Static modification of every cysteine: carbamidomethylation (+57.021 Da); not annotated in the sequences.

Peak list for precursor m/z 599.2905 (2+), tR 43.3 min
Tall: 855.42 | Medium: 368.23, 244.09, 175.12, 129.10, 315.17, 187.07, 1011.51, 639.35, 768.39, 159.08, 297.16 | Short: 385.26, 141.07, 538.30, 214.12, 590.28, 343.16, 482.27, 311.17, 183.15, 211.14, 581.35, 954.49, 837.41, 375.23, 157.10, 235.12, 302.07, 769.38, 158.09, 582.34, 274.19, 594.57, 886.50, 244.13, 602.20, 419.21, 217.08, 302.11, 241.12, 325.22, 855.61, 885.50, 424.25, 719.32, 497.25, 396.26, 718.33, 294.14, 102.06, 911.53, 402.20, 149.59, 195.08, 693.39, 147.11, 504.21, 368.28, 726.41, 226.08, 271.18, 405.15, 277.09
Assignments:
175.12	y1 +R
274.19	y2 +V
375.23	y3 +T
538.30	y4 +Y
639.35	y5 +T
768.39	y6 +E
855.42	y7 +S
954.49	y8 +V
1011.51	y9 +G
187.07	b2 +GE
244.09	b3 +G
343.16	b4 +V
158.09	y1-NH3
311.17	y5-H2O²⁺
837.41	y7-H2O
419.21	y7-H2O²⁺
497.25	y9-H2O²⁺
226.08	b3-H2O
159.08	a2
315.17	a4
590.28	p-H2O²⁺
129.10	int GV-CO
157.10	int GV
217.08	int SE
244.13	int GVS
102.06	Imm-E
Putative IDs:
  GEGVSETYTVR: 99%
Modifications: none
Formula: C50H80N14O20
Calculated monoisotopic mass: 1196.5673 Da
Mass error: -0.7 ppm
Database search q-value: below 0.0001
Protein: Large ribosomal subunit protein bL19 (rplS, A0A3Q8CT32)
Residues: 52-62
Observed mass: 1196.566 Da
Residues the ladder does not order: G1-E2

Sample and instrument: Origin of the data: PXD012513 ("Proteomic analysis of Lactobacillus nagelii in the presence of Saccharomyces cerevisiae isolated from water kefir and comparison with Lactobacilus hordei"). Cultures TCA-precipitated, acetone washed, urea lysis with glass-bead disruption, DTT reduction, chloroacetamide alkylation, trypsin digestion, C18 desalting; nanoLC C18 120 min gradient on Q Exactive HF, data-dependent HCD, label-free. The digesting enzyme was trypsin. Fragmentation by HCD; spectra measured on Q Exactive HF.